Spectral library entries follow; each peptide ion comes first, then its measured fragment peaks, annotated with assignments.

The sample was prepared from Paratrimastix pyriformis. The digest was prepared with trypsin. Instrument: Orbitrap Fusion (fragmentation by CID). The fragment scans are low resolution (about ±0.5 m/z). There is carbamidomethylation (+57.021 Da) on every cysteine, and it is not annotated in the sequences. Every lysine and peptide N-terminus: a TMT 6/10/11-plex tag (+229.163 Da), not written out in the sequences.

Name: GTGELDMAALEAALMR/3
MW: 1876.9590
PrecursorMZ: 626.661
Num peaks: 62
229.1 1
243.2 2
289.2 1
306.2 26 y2
307.1 2
314.1 3
385.2 2
401.9 6
419.3 41 y3
420.2 3 y3 isotope
463.6 2
467.2 10 b7++
468.0 1
473.2 2
490.2 32 y4
491.1 6 y4 isotope
493.7 2 b8-H2O++
502.1 2
502.8 43 b8++
503.9 1
529.3 1
537.5 1
538.3 72 b9++
543.4 1
561.3 30 y5
562.5 2 y5 isotope
574.2 3 b4
585.7 2
594.8 45 b10++
595.8 2
608.3 1
609.4 1
618.2 1
635.4 2
650.2 1
659.4 41 b11++
672.4 1
687.3 1
690.4 40 y6
693.7 1
694.9 72 b12++
696.1 2
708.7 2
730.4 100 b13++
731.7 3
732.5 1
785.9 2
787.0 58 b14++
788.6 1
802.3 11 b6
803.4 21 y7
804.6 2
852.4 18 b15++
874.7 15
933.5 5 b7
945.5 3 y9
946.4 1 y9 isotope
1004.6 5 b8
1005.6 2 b8 isotope
1074.9 1
1075.6 17 b9
1077.0 2
Conf.: 99%

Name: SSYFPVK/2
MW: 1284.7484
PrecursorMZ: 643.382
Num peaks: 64
230.2 17
246.2 3
289.3 4 a1
317.3 9 b1
345.3 3
376.3 42 y1
377.3 3 y1 isotope
386.2 3 b2-H2O
398.3 3
404.2 15 b2
437.4 2
475.4 5 y2
478.8 3
528.3 9
528.9 3
535.3 2
537.2 3
539.3 11 a3
549.2 5 b3-H2O
560.3 5
561.3 2
564.4 2
565.9 5
567.3 40 b3
571.2 2
572.4 100 y3
573.6 7 y3 isotope
596.9 4
611.3 4
617.0 4
622.2 5
625.5 8
628.5 7
631.5 26
634.4 28 prec-H2O++
635.4 3
666.9 10
675.6 3
686.3 16 a4
704.4 4
714.3 72 b4
715.4 5 b4 isotope
718.5 3
719.5 40 y4
783.9 2
811.5 4 b5
832.8 7
833.5 4
859.5 3
869.1 3
873.5 6
882.6 18 y5
885.3 4
886.3 3
910.5 20 b6
928.5 3
969.6 20 y6
1056.6 15
1113.6 3
1127.7 6
1128.7 6
1129.6 6
1130.7 45
1131.8 35
Conf.: 99%